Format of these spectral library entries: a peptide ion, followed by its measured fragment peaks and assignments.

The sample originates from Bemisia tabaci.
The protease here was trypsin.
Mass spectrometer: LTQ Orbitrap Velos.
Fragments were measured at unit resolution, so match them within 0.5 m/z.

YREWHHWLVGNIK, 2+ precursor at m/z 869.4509
431.42 205
530.29 130 y(5)
604.96 207 b(8)^2
635.36 97 b(4)
640.45 66
643.39 179 y(6)
654.47 369 b(9)^2
683.06 93
730.99 74 b(11)-H2O^2
731.86 67
740.05 999 b(11)^2
740.87 198
772.34 480 b(5)
773.44 231 b(5) M+1
774.45 72
782.60 266
783.48 99
787.57 138
796.56 819 b(12)^2
797.49 185
805.18 171
805.95 250
829.44 269 y(7)
830.45 88 y(7) M+1
851.67 124
852.38 112
860.69 648 precursor-H2O^2
861.40 113
909.31 358 b(6)
910.31 175 b(6) M+1
966.43 263 y(8)
967.41 130 y(8) M+1
1095.28 250 b(7)
1096.29 173 b(7) M+1
1208.42 190 b(8)
1209.43 176 b(8) M+1
1279.40 82
1307.46 333 b(9)
1308.41 226 b(9) M+1
1309.50 114
Match probability: 99%

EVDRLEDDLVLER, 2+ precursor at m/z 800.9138
417.45 31
620.69 25
629.45 845 y(5) or y(10)^2
630.38 112
736.62 157 y(12)^2
742.39 59 b(6)
744.40 454 y(6)
745.37 150 y(6) M+1
782.63 40
783.49 87
791.19 29
792.06 999 precursor-H2O^2
792.84 83
839.33 81 b(7)-H2O
840.44 40
841.37 25
857.33 387 b(7)
858.32 123 b(7) M+1
859.38 104
860.53 28
954.31 78 b(8)-H2O
955.31 44
958.07 58
958.95 38
972.29 326 b(8)
973.30 120 b(8) M+1
988.39 50 y(8)
1001.59 198
1002.48 91
1050.75 35
1051.57 66
1085.43 29 b(9)
1086.56 28
1101.41 56 y(9)
1102.44 32 y(9) M+1
1184.36 58 b(10)
1185.42 27 b(10) M+1
1408.55 27 b(12)-H2O
1426.49 76 b(12)
1427.51 45 b(12) M+1
Match probability: 99%

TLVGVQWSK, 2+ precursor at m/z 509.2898
187.12 268 a(2)
215.10 309 b(2)
243.00 32
269.25 37
314.43 94 b(3)
369.54 113
375.44 46
402.58 264 y(7)^2
420.40 56 y(3)
423.59 38
452.27 47 b(5)-H2O
460.87 39
470.37 88 b(5)
486.45 68
487.63 31
491.33 49
497.22 37
497.98 30
499.01 60
500.13 109 precursor-H2O^2
500.89 110
548.23 133 y(4)
577.26 53
597.27 34
598.30 37 b(6)
625.18 34
632.41 54
634.19 67
641.34 47
647.40 62 y(5)
648.49 47
649.33 84
698.50 35
704.38 606 y(6)
705.35 185 y(6) M+1
746.29 77
803.39 999 y(7)
804.38 289 y(7) M+1
845.42 37
925.23 33
Match probability: 99%

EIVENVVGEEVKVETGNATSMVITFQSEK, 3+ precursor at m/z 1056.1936
739.40 911 y(6)
852.34 617 y(7)
853.46 271 y(7) M+1
882.25 515
938.16 206
949.05 478 b(18)^2
951.41 356 y(8)
985.61 208 y(18)^2
1034.12 304 b(20)-H2O^2
1035.24 254
1044.38 476
1045.01 212
1082.62 226
1099.61 215 y(20)^2 or b(21)-H2O^2
1114.21 245
1158.11 342 b(22)^2
1163.26 208
1167.27 215
1169.52 308 y(10)
1170.43 254 y(10) M+1
1183.82 229
1185.06 243
1192.80 457 y(22)^2
1196.95 367
1200.40 262
1201.42 227
1205.72 446 b(23)-H2O^2
1215.09 792 b(23)^2
1242.28 999 y(23)^2
1255.83 280
1264.72 290
1270.46 460 y(11)
1271.54 242 y(11) M+1
1276.56 213
1322.67 615
1330.01 260
1341.59 215 y(12)
1402.28 269
1403.10 394 b(26)^2
1413.49 266 y(26)^2
Match probability: 99%

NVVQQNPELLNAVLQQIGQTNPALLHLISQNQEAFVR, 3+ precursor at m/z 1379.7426
975.72 66 y(17)^2
1026.22 68 y(18)^2
1078.41 135 y(9)
1118.70 298 y(20)^2
1119.59 86
1175.18 105 y(21)^2
1231.23 74
1239.28 54 y(22)^2
1269.91 80
1294.83 111
1303.42 117 y(23)^2
1304.42 61
1308.83 72 y(35)^3
1359.83 254 y(24)^2
1360.72 103
1409.45 64 y(25)^2
1441.59 74 y(12)
1444.85 117 y(26)^2
1493.33 62
1501.90 318 y(27)^2
1502.71 148
1558.47 224 y(28)^2
1559.26 109
1614.99 110 y(29)^2
1615.76 90
1719.06 67 y(31)-H2O^2
1719.94 115
1728.03 999 y(31)^2
1728.85 795
1785.09 388 y(32)^2
1785.83 317
1840.52 133
1841.34 104
1849.05 146 y(33)^2
1849.76 79
1901.80 55 b(17)
1904.06 58 y(34)-H2O^2
1905.02 89
1913.47 132 y(34)^2
1962.58 66 y(35)^2
Match probability: 99%